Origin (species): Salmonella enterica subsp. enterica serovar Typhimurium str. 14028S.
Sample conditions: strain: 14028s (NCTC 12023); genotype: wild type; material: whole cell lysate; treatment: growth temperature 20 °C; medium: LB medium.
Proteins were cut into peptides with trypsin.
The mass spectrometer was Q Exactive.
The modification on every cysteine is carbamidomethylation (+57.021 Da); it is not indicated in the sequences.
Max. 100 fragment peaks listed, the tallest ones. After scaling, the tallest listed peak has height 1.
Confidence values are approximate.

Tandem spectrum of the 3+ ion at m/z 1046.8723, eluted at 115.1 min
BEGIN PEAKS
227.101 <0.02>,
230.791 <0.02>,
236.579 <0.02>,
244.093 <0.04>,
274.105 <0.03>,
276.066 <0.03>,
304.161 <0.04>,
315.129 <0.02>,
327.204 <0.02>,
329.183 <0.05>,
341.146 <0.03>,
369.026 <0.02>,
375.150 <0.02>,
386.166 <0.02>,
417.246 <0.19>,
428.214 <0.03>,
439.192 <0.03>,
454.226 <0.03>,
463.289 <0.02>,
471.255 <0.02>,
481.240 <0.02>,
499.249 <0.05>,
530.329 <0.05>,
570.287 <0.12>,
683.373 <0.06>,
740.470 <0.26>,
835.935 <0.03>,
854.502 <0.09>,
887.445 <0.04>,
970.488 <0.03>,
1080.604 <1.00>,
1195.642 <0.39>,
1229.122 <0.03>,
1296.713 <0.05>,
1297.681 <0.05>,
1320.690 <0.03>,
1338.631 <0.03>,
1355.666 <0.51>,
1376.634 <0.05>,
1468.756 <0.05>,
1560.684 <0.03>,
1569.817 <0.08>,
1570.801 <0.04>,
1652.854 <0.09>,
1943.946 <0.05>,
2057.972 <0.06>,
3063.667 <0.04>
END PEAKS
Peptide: AGDIAAAIGLKDVTTGDTLCDPENPIILER - 98%
Chemical formula: C134H224N36O48S
Calculated monoisotopic mass: 3137.5914 Da
Error: +1.2 ppm
Intensity explained: 86%
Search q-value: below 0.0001
Measured neutral mass: 3137.595 Da
Interpreted peaks: y9 = 1080.604 | y11 = 1355.666 | y10 = 1195.642 | y6 = 740.470 | y3 = 417.246 | b7 = 570.287 | b18-H2O = 1652.854 | y7 = 854.502 | b17 = 1569.817 | b8 = 683.373 | y12 = 1468.756 | b20 = 1943.946 | b6 = 499.249 | b14 = 1296.713 | y4 = 530.329 | b3 = 244.093 | y2 = 304.161 | internal PEN = 341.146 | y11-NH3 = 1338.631 | y24 2+ = 1320.690 | internal CD = 276.066 | b5 = 428.214 | internal ENPI = 454.226 | b18 2+ = 835.935 | internal TGD = 274.105 | b6-H2O = 481.240 | a6 = 471.255 | internal IAAA = 327.204 | internal PE = 227.101 | internal TTGD = 375.150